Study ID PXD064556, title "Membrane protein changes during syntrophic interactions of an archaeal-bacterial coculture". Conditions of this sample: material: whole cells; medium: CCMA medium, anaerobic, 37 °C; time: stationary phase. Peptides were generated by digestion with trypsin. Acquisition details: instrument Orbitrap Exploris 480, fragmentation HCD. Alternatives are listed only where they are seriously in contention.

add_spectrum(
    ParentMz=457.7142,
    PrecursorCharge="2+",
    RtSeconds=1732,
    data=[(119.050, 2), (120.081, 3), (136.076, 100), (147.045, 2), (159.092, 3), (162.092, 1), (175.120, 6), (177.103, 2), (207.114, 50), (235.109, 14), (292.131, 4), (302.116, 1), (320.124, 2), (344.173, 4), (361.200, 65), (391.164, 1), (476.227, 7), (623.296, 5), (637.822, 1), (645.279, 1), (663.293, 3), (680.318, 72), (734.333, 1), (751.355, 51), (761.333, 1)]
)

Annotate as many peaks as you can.
175.120 y1 +R; 361.200 y2 +W; 476.227 y3 +D; 623.296 y4 +F; 680.318 y5 +G; 751.355 y6 +A; 235.109 b2 +YA; 292.131 b3 +G; 344.173 y2-NH3; 663.293 y5-NH3; 734.333 y6-NH3; 207.114 a2; 302.116 int. DW; 320.124 int. GFD; 391.164 int. AGFD; 120.081 imm F; 136.076 imm Y; 159.092 imm W

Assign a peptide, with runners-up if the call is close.
YAGFDWR, high

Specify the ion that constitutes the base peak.
The annotation at m/z 136.076 is imm Y, which stands for the immonium ion of tyrosine.

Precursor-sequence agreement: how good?
+6.1 ppm, based on a calculated m/z of 457.7114.